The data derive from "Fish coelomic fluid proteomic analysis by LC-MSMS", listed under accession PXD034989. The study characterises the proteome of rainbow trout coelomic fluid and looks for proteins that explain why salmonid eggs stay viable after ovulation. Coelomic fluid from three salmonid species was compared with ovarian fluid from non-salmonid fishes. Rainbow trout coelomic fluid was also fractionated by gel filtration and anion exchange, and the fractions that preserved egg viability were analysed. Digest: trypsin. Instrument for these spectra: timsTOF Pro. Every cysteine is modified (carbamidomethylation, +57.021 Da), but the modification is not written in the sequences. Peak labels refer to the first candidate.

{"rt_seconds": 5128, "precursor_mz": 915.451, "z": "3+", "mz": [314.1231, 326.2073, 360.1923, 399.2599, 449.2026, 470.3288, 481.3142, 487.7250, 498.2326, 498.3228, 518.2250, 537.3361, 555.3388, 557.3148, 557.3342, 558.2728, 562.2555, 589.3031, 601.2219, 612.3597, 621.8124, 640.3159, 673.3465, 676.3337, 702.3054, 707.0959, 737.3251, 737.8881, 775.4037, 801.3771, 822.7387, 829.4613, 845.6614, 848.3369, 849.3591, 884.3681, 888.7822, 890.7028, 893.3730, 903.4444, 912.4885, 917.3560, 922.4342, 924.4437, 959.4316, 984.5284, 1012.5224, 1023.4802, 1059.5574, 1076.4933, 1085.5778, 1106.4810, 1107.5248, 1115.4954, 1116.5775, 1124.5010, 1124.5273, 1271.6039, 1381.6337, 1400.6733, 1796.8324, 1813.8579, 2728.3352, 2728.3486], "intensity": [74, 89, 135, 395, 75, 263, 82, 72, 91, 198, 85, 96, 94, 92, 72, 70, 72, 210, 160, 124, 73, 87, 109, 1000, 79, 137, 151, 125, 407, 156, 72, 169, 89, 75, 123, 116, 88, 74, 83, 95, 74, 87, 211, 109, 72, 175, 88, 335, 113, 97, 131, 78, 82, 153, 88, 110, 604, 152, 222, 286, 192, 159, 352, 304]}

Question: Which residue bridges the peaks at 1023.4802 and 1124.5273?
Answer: The spacing of 101.0471 matches threonine (T), whose residue mass is 101.0477.

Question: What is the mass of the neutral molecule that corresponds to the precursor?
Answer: 2743.331 Da = 3 × (m/z − 1.00728).

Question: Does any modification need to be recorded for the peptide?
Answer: Yes, it is modified: oxidation on M18.

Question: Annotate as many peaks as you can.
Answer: 360.1923 -> y3 +ANR; 589.3031 -> y5 +TQ; 676.3337 -> y6 +S; 775.4037 -> y7 +V; 922.4342 -> y8 +M[Oxidation]; 1023.4802 -> y9 +T; 1124.5273 -> y10 +T; 1271.6039 -> y11 +F; 399.2599 -> b4; 498.3228 -> b5 +V; 555.3388 -> b6 +G; 612.3597 -> b7 +G; 912.4885 -> b9 +WN; 1059.5574 -> b10 +F; 1116.5775 -> b11 +G; 1381.6337 -> y12-H2O; 1115.4954 -> y20-NH3 2+; 537.3361 -> b6-H2O; 470.3288 -> a5; 449.2026 -> internal TTM[Oxidation]V

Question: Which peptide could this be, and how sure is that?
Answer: TLLAVGGWNFGTQQFTTM[Oxidation]VSTQANR 99%

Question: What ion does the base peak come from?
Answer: Assignment for m/z 676.3337: y6, i.e. the last 6 residues (STQANR), charge 1+.